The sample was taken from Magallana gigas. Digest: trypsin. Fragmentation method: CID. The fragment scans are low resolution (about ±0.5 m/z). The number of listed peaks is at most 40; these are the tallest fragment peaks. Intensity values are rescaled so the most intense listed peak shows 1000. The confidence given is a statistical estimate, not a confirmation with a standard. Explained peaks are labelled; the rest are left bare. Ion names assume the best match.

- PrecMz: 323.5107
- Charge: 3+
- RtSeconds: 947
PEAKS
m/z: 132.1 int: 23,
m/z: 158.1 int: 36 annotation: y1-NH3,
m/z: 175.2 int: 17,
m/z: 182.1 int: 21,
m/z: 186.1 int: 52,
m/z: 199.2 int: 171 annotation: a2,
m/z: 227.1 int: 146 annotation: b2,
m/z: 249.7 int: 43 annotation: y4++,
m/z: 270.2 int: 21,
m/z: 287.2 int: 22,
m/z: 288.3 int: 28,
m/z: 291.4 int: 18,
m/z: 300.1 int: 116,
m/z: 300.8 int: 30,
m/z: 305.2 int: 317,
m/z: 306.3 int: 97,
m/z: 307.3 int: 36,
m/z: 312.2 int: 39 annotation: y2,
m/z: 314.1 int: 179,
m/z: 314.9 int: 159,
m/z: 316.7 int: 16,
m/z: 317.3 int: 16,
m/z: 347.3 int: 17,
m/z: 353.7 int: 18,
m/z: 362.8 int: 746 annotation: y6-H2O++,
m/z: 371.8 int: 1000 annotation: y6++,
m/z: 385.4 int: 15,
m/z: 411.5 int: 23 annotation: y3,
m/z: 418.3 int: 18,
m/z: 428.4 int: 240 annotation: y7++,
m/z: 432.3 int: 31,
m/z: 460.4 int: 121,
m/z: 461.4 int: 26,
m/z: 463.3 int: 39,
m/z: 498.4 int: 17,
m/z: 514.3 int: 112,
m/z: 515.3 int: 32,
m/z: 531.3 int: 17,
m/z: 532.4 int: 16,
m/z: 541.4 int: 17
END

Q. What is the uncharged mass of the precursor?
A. Applying (m/z − 1.00728) × 3 yields 967.510 Da.

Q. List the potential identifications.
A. LIEDSVHR
ID confidence: near certain

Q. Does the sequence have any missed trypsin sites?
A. No.

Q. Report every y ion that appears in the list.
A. y2, y3, y4, y6 and y7.